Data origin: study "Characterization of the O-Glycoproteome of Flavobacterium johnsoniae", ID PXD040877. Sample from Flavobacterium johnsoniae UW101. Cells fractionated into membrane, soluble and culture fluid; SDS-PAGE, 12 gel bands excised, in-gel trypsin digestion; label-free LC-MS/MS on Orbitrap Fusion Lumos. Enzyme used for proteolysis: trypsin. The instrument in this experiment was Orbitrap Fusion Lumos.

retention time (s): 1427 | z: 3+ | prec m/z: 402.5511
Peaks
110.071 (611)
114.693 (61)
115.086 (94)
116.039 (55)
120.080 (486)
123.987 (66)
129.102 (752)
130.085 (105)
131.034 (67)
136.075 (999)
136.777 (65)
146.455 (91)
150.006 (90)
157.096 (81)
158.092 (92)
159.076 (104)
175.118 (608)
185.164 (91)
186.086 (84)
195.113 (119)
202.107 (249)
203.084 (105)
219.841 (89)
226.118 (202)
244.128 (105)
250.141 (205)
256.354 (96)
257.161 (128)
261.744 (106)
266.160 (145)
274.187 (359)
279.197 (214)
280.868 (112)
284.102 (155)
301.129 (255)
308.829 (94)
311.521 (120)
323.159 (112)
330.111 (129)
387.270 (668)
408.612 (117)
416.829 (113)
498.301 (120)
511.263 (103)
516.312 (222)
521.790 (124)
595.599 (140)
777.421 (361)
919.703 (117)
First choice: YHKNFEIVR
How sure: very high
Modified residues: none
Precursor mass error: -3.2 ppm
Intensity explained: 53%
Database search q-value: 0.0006
Organism: Flavobacterium johnsoniae
Observed mass: 1204.631 Da
Order not fixed by the main ion series: N4-F5
Fragment annotation: 110.071 (H immonium) | 120.080 (F immonium) | 136.075 (Y immonium) | 158.092 (y1-17) | 175.118 (y1) | 257.161 (y2-17) | 266.160 (internal HK) | 274.187 (y2) | 301.129 (b2) | 387.270 (y3) | 498.301 (y4-18) | 516.312 (y4) | 521.790 (y8^2) | 777.421 (y6)